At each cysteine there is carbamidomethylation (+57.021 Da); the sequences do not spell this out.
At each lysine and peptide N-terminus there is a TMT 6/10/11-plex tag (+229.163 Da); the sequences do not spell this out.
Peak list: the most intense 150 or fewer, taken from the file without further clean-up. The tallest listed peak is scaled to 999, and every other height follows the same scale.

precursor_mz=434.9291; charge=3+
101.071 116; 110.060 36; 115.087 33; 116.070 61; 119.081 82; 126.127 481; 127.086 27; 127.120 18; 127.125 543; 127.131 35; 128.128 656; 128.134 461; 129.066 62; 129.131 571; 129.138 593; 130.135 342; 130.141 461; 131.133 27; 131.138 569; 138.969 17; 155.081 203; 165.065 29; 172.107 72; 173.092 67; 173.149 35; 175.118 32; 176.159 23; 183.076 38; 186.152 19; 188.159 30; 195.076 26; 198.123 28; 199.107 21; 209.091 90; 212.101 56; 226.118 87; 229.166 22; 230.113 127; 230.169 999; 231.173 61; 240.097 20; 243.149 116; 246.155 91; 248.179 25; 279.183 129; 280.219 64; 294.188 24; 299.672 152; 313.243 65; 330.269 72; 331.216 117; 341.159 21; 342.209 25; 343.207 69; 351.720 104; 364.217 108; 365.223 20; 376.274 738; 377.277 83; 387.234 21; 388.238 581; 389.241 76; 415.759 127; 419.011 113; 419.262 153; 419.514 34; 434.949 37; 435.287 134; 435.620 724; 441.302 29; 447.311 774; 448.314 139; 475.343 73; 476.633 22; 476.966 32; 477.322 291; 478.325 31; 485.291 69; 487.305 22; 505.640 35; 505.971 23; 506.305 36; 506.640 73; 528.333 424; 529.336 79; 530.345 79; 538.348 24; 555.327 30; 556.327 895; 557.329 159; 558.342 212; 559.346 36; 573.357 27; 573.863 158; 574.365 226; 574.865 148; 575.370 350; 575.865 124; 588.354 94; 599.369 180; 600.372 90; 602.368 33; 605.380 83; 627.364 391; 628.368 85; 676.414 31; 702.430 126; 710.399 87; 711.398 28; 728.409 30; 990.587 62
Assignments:
m/z 376.274: y(1) +K
m/z 447.311: y(2) +A
m/z 575.370: y(3) +Q
m/z 676.414: y(4) +T
m/z 331.216: b(1) +T
m/z 388.238: b(2) +G
m/z 485.291: b(3) +P
m/z 556.327: b(4) +A
m/z 627.364: b(5) +A
m/z 728.409: b(6) +T
m/z 558.342: y(3)-NH3
m/z 710.399: b(6)-H2O
m/z 528.333: a(4)
m/z 599.369: a(5)
m/z 127.086: int(GP-CO)
m/z 155.081: int(GP)
m/z 173.092: int(AT)
m/z 212.101: int(TQ-H2O)
m/z 226.118: int(GPA)
m/z 230.113: int(TQ)
m/z 101.071: immonium Q
m/z 230.169: whole tag
m/z 126.127: reporter
m/z 127.120: reporter
m/z 127.125: reporter
m/z 127.131: reporter
m/z 128.128: reporter
m/z 128.134: reporter
m/z 129.131: reporter
m/z 129.138: reporter
m/z 130.135: reporter
m/z 130.141: reporter
m/z 131.133: reporter
m/z 131.138: reporter
m/z 231.173: whole tag isotope
m/z 377.277: y(1) isotope
m/z 389.241: b(2) isotope
m/z 448.314: y(2) isotope
m/z 529.336: a(4) isotope
m/z 557.329: b(4) isotope
m/z 559.346: y(3)-NH3 isotope
m/z 600.372: a(5) isotope
m/z 628.368: b(5) isotope
m/z 711.398: b(6)-H2O isotope
Suggested sequence: TGPAATQAK
Probability correct: 99%
Calculated mass: 1301.7709 Da
Precursor mass error: -4.2 ppm
Matched intensity: 71%
Bonds covered: 8 of 8
Precursor neutral mass: 1301.765 Da
Order not fixed by the main ion series: none

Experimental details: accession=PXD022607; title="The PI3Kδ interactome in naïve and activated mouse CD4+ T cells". Species sampled: Mus musculus. Digestion: trypsin. Run on Q Exactive Plus, fragmented with HCD.